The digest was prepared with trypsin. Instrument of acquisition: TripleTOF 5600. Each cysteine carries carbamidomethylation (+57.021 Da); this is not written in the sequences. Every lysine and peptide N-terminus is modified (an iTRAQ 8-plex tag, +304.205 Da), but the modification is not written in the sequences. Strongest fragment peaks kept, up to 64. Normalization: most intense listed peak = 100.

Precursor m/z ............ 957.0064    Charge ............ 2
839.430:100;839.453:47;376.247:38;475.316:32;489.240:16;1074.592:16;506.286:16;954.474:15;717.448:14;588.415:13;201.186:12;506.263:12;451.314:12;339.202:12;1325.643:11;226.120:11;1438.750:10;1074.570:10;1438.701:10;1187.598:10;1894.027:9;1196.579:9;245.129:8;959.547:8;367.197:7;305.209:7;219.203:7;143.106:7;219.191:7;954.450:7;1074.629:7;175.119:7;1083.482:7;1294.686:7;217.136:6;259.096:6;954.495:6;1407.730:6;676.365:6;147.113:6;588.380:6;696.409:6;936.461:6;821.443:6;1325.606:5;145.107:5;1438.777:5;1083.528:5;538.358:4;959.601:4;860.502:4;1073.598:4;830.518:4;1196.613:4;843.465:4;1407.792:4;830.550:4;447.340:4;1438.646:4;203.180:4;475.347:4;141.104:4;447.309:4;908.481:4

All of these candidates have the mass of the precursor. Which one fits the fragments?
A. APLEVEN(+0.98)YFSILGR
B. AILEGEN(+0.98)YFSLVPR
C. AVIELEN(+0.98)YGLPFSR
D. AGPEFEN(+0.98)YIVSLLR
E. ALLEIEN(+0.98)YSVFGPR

Which one? C, AVIELEN(+0.98)YGLPFSR.

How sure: secure, 99%
Fragment matches:
y1	175.119
y2-NH3	245.129
cleaved tag	305.209
b1	376.247
b2	475.316
y4-NH3	489.240
y4	506.263
y6	676.365
b4	717.448
y7-H2O	821.443
b5	830.518
y7	839.430
y8-H2O	936.461
y8	954.474
b6	959.547
b7	1074.592
y9	1083.528
y10	1196.579
b9	1294.686
y11	1325.643
b10	1407.792
y12	1438.701